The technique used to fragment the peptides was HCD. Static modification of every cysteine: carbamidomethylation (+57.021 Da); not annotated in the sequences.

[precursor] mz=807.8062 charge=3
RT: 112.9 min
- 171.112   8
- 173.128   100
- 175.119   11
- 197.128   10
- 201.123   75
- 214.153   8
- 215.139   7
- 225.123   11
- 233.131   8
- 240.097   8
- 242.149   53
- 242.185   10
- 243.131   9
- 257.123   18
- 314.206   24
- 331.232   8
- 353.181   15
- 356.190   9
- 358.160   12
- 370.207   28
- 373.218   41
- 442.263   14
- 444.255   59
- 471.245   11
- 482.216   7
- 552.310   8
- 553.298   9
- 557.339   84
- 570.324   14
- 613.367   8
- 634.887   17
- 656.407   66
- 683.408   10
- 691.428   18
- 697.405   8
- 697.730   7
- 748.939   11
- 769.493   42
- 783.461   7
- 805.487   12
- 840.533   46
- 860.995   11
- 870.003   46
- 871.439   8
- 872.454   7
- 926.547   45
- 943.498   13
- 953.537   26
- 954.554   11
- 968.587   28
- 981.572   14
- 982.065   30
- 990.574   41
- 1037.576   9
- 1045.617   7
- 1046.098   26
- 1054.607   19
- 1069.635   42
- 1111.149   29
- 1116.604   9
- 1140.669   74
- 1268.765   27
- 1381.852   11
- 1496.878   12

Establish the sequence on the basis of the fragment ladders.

Given a precursor m/z of 807.8062 and a charge of 3+, the neutral mass equals 2420.397 Da.

The y ladder begins at 19.018 (water plus a proton) and is read from the C-terminus:
y1 175.119: +156.101 = R
y3 373.218: +198.099 = a gap (could be P + T, in either order)
y4 444.255: +71.037 = A
y5 557.339: +113.084 = L/I
y6 656.407: +99.068 = V
y7 769.493: +113.086 = L/I
y8 840.533: +71.040 = A
y9 968.587: +128.054 = Q
y10 1069.635: +101.048 = T
y11 1140.669: +71.034 = A
y12 1268.765: +128.096 = K
y13 1381.852: +113.087 = L/I
y14 1496.878: +115.026 = D
From the last y ion to the intact peptide (MH+): 924.53 = a gap of unknown composition

b ions, from the N-terminus, starting at a proton (1.007):
b2 201.123: +200.116 = a gap (could be L/I + S, or T + V, in either order)
b3 314.206: +113.083 = L/I
b4 442.263: +128.057 = Q
b5 570.324: +128.061 = Q
b6 683.408: +113.084 = L/I

b 683.408 plus y 1496.878 differs from the neutral mass plus two protons by 242.13 = a gap (could be E + L/I, or K + N, in either order)

Partial sequence: [200.116 Da]LQQL[242.13 Da]DLKATQALVLA[198.099 Da]R. Any L could be I.

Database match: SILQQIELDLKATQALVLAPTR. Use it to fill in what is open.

The gap of 200.116 is SI, calculated 200.116.
The gap of 242.13 is EL, calculated 242.127.
The gap of 198.099 is PT, calculated 198.100.
The peptide's calculated mass is 2420.400 Da.

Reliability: 99%
Fragment assignments:
ion	m/z
y1	175.119
y3	373.218
y4	444.255
y5	557.339
y6	656.407
y7	769.493
y8	840.533
y9	968.587
y10	1069.635
y11	1140.669
y12	1268.765
y12^2+	634.887
y13	1381.852
y13^2+	691.428
y14	1496.878
y14^2+	748.939
y15^2+	805.487
y16^2+	870.003
y17^2+	926.547
y18^2+	990.574
y19^2+	1054.607
y20^2+	1111.149
b2	201.123
b3	314.206
b4	442.263
b5	570.324
b6	683.408
y3-NH3	356.190
y16-H2O^2+	860.995
y18-H2O^2+	981.572
y18-NH3^2+	982.065
y19-NH3^2+	1046.098
b5-H2O	552.310
b5-NH3	553.298
a2	173.128
LQ-CO internal	214.153
LQ internal	242.149
LK internal	242.185
QQ internal	257.123
ELD internal	358.160
LQQ internal	370.207
IELD internal	471.245